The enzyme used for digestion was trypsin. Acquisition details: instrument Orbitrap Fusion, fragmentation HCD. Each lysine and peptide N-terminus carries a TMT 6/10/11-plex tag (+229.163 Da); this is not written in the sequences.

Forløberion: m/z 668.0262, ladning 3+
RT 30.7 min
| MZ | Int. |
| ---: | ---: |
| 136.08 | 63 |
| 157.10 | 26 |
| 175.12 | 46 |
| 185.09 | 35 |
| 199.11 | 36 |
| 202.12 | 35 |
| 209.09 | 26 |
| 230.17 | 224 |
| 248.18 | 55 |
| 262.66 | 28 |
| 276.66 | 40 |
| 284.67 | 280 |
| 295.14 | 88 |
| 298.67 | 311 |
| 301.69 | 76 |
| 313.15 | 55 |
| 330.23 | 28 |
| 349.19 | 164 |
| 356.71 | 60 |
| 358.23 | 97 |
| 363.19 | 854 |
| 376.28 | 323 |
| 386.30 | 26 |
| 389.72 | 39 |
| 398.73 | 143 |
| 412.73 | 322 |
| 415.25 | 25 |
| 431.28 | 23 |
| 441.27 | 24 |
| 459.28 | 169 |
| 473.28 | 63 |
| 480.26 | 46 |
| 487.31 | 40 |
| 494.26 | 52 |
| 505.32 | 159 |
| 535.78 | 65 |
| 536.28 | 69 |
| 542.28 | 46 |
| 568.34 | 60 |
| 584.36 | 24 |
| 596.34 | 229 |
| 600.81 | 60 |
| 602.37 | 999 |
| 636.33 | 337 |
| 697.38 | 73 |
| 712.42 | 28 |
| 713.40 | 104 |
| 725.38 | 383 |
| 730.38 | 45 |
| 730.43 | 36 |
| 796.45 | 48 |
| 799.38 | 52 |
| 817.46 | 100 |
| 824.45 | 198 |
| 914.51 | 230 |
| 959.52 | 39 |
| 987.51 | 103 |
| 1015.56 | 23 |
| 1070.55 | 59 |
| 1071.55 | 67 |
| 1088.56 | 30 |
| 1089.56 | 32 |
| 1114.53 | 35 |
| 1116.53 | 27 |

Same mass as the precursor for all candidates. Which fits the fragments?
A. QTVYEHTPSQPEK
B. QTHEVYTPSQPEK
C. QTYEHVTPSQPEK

Choice B (QTHEVYTPSQPEK). Matched b and y ions by option: 13 for A, 19 for B and 13 for C.

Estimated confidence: 99%
Annotation:
* 602.37 = y3
* 363.19 = b4^2
* 725.38 = b4
* 376.28 = y1
* 412.73 = b5^2
* 298.67 = b3^2
* 914.51 = y6
* 596.34 = b3
* 230.17 = whole tag
* 824.45 = b5
* 459.28 = b2
* 505.32 = y2
* 713.40 = y4-NH3
* 987.51 = b6
* 817.46 = y5
* 358.23 = b1
* 295.14 = PSQ-H2O internal
* 301.69 = y3^2
* 697.38 = a4
* 536.28 = b7-H2O^2 isotope
* 1071.55 = b7-H2O isotope
* 535.78 = b7-H2O^2
* 136.08 = imm. Y
* 356.71 = y4-H2O^2
* 568.34 = a3
* 1070.55 = b7-H2O
* 313.15 = PSQ internal
* 494.26 = b6^2
* 796.45 = a5
* 487.31 = y2-H2O
* 959.52 = a6
* 730.43 = y4
* 199.11 = TP internal
* 185.09 = PS internal
* 1089.56 = b7 isotope
* 1088.56 = b7
* 712.42 = y4-H2O
* 330.23 = a1
* 157.10 = PS-CO internal
* 441.27 = b2-H2O
* 584.36 = y3-H2O
* 1015.56 = y7
* 431.28 = a2